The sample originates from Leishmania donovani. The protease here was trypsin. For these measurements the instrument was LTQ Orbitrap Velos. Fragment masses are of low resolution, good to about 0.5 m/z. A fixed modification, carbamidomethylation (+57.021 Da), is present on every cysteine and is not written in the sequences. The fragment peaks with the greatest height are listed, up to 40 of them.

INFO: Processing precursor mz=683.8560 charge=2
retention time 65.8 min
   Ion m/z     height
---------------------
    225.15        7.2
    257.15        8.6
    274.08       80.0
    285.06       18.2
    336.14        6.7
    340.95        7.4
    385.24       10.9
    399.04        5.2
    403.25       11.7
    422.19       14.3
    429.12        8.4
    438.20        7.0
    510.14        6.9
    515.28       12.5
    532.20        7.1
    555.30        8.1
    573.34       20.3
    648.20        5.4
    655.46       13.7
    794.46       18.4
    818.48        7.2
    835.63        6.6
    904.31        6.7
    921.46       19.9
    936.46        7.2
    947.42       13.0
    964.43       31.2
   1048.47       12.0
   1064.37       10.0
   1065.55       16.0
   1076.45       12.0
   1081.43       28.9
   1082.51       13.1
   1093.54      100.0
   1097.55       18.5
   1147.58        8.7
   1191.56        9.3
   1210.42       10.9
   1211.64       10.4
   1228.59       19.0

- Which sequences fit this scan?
  * RISSEVYEEVR - 0.99

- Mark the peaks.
  y2-NH3 = 257.15, y2 = 274.08, y3-H2O = 385.24, y3 = 403.25, y4-NH3 = 515.28, y4 = 532.20, b5-H2O = 555.30, b5 = 573.34, y6 = 794.46, b7-NH3 = 818.48, b7 = 835.63, a8 = 936.46, b8-NH3 = 947.42, b8 = 964.43, a9 = 1065.55, b9-NH3 = 1076.45, b9 = 1093.54, y9 = 1097.55

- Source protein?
  Histone H4 (CGC20_0940, Q4JHM5), residues 44 to 54; the same sequence is also encoded elsewhere (other genes: 5).

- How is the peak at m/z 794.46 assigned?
  The ion y6 accounts for m/z 794.46: the last 6 residues (VYEEVR), charge 1+.

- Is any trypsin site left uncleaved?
  Yes; the enzyme missed 1, after R1.

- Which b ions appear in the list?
  b5, b7, b8 and b9.